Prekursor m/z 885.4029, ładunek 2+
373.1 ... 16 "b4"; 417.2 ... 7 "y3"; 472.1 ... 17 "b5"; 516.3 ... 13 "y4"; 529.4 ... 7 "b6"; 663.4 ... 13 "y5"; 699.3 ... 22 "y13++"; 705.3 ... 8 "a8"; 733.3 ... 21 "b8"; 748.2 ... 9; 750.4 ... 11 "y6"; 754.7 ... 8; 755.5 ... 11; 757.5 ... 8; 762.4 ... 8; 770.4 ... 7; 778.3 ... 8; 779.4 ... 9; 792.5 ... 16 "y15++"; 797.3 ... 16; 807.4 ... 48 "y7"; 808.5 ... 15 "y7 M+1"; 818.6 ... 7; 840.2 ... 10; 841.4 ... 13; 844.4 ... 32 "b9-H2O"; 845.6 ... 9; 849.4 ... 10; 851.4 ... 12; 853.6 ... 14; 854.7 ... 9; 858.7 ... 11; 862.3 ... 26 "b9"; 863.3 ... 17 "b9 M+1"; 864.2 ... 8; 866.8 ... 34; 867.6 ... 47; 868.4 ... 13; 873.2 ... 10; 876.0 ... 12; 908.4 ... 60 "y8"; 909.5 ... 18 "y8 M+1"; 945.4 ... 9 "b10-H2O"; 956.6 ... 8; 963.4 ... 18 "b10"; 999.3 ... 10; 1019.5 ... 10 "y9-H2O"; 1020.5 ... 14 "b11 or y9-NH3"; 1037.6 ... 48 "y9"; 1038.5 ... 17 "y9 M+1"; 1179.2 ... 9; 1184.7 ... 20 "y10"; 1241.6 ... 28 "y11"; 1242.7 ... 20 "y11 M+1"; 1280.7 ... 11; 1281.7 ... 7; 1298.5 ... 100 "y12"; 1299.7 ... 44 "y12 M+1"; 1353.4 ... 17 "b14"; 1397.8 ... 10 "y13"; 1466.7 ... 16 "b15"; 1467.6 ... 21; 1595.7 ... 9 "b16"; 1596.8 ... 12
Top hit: DAADVGGFETGSM(ox)VLER
Match confidence: confident
PTMs: oxidation on M13 | Elemental formula: C73H116N20O29S | Cleavages seen: 14 of 16 | Taxon: Haloferax volcanii | Neutral mass: 1768.791 Da | Residues the ladder does not order: D1-A2, A3-D4

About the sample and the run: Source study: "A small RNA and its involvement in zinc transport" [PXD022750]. Sample species: Haloferax volcanii. The study characterises the small RNA s479 of the halophilic archaeon Haloferax volcanii by comparing a s479 deletion strain with the wild type. Triplicate cultures of each strain were split into cytosolic and membrane fractions, and each fraction was analysed by label-free GeLC-MS/MS to find proteins under s479 control. Sample conditions: strain: H66; genotype: wild type; material: cells; extract: cytosolic fraction; medium: Hv-Ca medium with uracil; time: exponential phase (OD650 0.6-0.74). For digestion, trypsin was used. The spectra come from LTQ Orbitrap Velos, and fragmentation was by CID. Fragment masses are of low resolution, good to about 0.5 m/z.